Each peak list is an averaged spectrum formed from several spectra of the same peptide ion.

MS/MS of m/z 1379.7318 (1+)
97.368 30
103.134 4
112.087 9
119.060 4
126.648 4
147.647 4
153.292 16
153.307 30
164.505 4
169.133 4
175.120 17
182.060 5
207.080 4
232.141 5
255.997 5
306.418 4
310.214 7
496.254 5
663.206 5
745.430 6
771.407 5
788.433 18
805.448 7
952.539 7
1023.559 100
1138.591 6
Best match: LQDAFPVLYTGR, probability 99%
Modifications: none | Chemical formula: C64H98N16O18 | Matched intensity: 59% | Protein: Glycine dehydrogenase (decarboxylating) (gcvP, P33195) | Position in protein: 796-807
Peak identities:
* 175.12 = y1
* 232.14 = y2
* 496.25 = y4
* 805.45 = y7
* 952.54 = y8
* 1023.56 = y9
* 1138.59 = y10
* 771.41 = b7
* 788.43 = y7-NH3
* 310.21 = internal-PVL
* 112.09 = immonium R-NH3

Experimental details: Derived from Escherichia coli. Fragmentation = HCD.